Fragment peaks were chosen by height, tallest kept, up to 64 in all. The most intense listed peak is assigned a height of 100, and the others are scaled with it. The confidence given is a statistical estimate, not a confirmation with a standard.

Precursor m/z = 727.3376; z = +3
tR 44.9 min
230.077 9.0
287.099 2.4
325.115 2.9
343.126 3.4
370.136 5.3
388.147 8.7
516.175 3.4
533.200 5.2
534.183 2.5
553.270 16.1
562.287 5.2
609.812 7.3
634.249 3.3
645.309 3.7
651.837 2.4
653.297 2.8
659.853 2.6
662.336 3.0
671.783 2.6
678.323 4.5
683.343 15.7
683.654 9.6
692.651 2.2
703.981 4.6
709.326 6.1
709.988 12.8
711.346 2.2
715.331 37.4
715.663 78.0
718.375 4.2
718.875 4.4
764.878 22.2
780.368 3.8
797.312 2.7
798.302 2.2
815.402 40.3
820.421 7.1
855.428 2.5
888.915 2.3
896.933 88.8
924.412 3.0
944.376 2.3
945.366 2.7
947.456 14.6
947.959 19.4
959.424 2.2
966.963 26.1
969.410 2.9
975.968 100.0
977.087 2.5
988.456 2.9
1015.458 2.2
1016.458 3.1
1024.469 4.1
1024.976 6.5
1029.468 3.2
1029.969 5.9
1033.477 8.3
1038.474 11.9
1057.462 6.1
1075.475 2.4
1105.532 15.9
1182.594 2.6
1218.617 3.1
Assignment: NDGTYTYFLPDIAYHFDK
Confidence in the match: 0.99
Alternative assignments: -
Elemental formula: C103H138N22O31; Theoretical neutral mass: 2178.9898 Da; Precursor error: +0.5 ppm; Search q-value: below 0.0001; Neutral mass: 2178.991 Da; Order not shown by the fragments: P10-I12, Y14-K18
Fragment matches: y5 (709.326), y6 (780.368), y9 (1105.532), y9++ (553.270), y10 (1218.617), y10++ (609.812), y11++ (683.343), y12++ (764.878), y13++ (815.402), y14++ (896.933), y15++ (947.456), y16++ (975.968), y17++ (1033.477), b2 (230.077), b3 (287.099), b4 (388.147), b9 (1075.475), y16-H2O++ (966.963), y17-H2O++ (1024.469), y17-NH3++ (1024.976), b4-H2O (370.136), b5-H2O (533.200), b5-NH3 (534.183), b6-H2O (634.249), b7-H2O (797.312), b7-NH3 (798.302), b8-H2O (944.376), b8-NH3 (945.366), b9-H2O (1057.462), y15++ isotope (947.959)

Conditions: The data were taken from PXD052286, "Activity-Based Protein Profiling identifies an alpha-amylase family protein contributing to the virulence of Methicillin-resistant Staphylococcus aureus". The sample derives from Staphylococcus aureus. Sample conditions: strain: USA300 JE2; material: cells; medium: tryptic soy agar with 100 mM MgCl2; time: 24 h growth; extract: streptavidin enrichment of probe-labelled proteins. Protease: trypsin. Data were collected with CID fragmentation on LTQ Orbitrap.